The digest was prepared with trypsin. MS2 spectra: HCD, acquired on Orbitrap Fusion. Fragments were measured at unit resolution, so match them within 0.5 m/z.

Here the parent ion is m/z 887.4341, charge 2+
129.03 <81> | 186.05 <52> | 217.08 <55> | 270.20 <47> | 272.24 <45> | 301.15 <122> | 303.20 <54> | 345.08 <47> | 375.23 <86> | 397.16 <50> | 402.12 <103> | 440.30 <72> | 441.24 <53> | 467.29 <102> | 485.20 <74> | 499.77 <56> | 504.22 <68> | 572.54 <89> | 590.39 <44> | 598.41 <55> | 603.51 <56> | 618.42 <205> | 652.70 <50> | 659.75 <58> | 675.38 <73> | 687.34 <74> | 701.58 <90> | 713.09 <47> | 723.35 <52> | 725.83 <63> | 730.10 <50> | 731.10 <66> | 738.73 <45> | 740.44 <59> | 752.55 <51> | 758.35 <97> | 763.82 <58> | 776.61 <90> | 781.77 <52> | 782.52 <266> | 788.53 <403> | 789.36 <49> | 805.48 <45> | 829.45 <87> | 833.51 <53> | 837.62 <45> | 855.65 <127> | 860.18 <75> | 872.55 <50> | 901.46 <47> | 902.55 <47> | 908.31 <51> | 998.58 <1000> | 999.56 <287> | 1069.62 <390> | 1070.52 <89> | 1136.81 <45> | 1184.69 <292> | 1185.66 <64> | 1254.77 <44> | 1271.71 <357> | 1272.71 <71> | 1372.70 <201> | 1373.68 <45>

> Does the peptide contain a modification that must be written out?
None.

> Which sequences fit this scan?
GGADTTSDAPIGINESLR [high]

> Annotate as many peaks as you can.
- b3+, 186.05
- y2-H2O+, 270.20
- b4+, 301.15
- y3+, 375.23
- b5+, 402.12
- b6-H2O+, 485.20
- y9++, 499.77
- y4+, 504.22
- b7+, 590.39
- y5+, 618.42
- b8-H2O+, 687.34
- b9-H2O+, 758.35
- y7+, 788.53
- y7+ iso1, 789.36
- y8+, 901.46
- y9+, 998.58
- y9+ iso1, 999.56
- y10+, 1069.62
- y10+ iso1, 1070.52
- y11+, 1184.69
- y11+ iso1, 1185.66
- y12+, 1271.71
- y12+ iso1, 1272.71
- y13+, 1372.70
- y13+ iso1, 1373.68

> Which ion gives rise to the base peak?
You are looking at y9+ at m/z 998.58, which corresponds to the last 9 residues (PIGINESLR), charge 1+.

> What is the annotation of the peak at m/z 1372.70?
m/z 1372.70 is labelled y13+, which refers to the last 13 residues (TSDAPIGINESLR), charge 1+.